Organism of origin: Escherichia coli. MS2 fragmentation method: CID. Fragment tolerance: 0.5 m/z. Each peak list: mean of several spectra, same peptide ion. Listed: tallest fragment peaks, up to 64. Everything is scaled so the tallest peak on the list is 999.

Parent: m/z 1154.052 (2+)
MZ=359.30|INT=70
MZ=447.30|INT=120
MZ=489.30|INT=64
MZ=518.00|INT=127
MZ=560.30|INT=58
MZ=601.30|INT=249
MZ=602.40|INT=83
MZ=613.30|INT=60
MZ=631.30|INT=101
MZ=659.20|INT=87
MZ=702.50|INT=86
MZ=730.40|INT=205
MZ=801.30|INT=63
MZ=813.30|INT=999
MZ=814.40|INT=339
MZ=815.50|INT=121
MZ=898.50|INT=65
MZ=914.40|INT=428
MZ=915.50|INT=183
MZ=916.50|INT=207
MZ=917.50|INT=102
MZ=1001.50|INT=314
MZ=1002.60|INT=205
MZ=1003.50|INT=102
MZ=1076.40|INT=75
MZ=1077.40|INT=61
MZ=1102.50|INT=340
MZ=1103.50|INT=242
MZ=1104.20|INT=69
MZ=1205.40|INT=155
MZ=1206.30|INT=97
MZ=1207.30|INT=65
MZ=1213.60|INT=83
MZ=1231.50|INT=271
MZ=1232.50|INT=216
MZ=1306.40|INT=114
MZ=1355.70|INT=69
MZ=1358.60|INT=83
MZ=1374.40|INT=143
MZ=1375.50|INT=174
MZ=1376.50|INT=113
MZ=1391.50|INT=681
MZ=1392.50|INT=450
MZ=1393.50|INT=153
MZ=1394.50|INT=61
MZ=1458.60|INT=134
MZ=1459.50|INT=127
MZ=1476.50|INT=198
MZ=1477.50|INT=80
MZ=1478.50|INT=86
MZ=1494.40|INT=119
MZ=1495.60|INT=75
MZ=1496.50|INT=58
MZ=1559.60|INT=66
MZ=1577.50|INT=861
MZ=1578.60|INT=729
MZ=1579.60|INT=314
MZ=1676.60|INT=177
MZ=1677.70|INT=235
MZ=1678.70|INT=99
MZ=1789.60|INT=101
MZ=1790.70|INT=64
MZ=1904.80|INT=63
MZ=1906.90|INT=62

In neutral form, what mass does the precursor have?
2306.089 Da = 2 × (m/z − 1.00728).

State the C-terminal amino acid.
R = arginine.

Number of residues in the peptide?
It contains 20 residues.

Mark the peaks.
359.30 y3, 518.00 b5, 601.30 y5, 602.40 y5 M+1, 613.30 b6-H2O, 631.30 b6, 730.40 b7, 813.30 y7, 814.40 y7 M+1, 898.50 b8-H2O, 914.40 y8, 915.50 y8 M+1, 916.50 b8, 917.50 b8 M+1, 1001.50 y9, 1002.60 y9 M+1, 1076.40 b9, 1077.40 b9 M+1, 1102.50 y10, 1103.50 y10 M+1, 1205.40 b10, 1206.30 b10 M+1, 1213.60 y11-H2O, 1231.50 y11, 1232.50 y11 M+1, 1306.40 b11, 1375.50 b12-H2O, 1376.50 b12-H2O M+1, 1391.50 y12, 1392.50 y12 M+1, 1476.50 b13-H2O, 1477.50 b13-H2O M+1, 1559.60 y13-H2O, 1577.50 y13, 1578.60 y13 M+1, 1676.60 y14, 1904.80 y16

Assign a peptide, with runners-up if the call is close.
APYADLVWC(cam)ETSTPDLELAR - very strong, 99%

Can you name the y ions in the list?
y3, y5, y7, y8, y9, y10, y11, y12, y13, y14 and y16.

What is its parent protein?
Isocitrate lyase (aceA, P0A9G6), residues 280 to 299.

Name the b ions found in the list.
b5, b6, b7, b8, b9, b10 and b11.